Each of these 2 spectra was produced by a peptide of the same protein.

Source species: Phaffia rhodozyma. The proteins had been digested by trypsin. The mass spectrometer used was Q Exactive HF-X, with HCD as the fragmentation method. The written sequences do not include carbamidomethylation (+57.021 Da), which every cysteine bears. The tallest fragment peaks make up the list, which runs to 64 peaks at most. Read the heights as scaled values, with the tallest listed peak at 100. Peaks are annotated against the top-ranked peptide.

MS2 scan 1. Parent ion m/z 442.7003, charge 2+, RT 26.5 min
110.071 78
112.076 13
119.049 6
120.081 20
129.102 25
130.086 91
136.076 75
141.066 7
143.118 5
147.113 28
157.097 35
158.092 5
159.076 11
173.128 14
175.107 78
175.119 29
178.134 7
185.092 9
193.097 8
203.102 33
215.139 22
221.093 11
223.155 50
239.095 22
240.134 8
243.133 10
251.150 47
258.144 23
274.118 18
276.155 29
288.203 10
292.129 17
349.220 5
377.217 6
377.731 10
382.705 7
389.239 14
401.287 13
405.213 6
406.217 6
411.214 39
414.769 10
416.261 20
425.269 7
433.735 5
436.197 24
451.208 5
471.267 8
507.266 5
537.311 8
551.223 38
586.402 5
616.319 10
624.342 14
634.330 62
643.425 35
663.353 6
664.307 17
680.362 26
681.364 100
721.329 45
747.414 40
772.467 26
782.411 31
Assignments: y1 175.119; y3 436.197; y4 551.223; y5 664.307; y6 721.329; b2 221.093; y1-NH3 158.092; a2 193.097; Imm-Y 136.076
Proposed sequence: YGIDTCR 99%

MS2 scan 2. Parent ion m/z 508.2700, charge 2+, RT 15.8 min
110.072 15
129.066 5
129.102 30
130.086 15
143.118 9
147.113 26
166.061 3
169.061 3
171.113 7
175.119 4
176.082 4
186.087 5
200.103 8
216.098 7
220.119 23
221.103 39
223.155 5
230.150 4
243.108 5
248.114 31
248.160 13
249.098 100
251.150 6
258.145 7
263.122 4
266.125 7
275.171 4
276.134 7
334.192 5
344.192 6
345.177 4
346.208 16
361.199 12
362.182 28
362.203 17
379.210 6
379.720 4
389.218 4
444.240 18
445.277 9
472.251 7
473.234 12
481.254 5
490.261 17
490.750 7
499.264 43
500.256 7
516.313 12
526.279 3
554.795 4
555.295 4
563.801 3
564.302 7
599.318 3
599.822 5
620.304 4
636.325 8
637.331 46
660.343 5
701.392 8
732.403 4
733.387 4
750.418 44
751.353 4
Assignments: y1 147.113; y2 248.160; y3 362.203; y4 490.261; y5 637.331; y6 750.418; y7^2+ 444.240; b2 266.125; b3 379.210; b4 526.279; y1-H2O 129.102; y1-NH3 130.086; y2-H2O 230.150; y3-H2O 344.192; y3-NH3 345.177; y4-H2O 472.251; y4-NH3 473.234; y5-NH3 620.304; y6-H2O 732.403; y6-NH3 733.387; b2-H2O 248.114; b2-NH3 249.098; b3-H2O 361.199; b3-NH3 362.182; b5-H2O 636.325; b6-NH3 751.353; precursor-H2O^2+ 499.264; internal-NT 216.098; internal-HL-CO 223.155; internal-QN 243.108; internal-HL 251.150; internal-FQ 276.134; internal-LFQ 389.218; Imm-H 110.072
Proposed sequence: QHLFQNTK 99%

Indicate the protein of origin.
40s ribosomal protein s11 (A0A0F7SWC9).

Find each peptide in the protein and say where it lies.
YGIDTCR (39-45), QHLFQNTK (113-120).

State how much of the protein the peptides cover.
Residues covered: 15; residues in the protein: 256; coverage: 6%.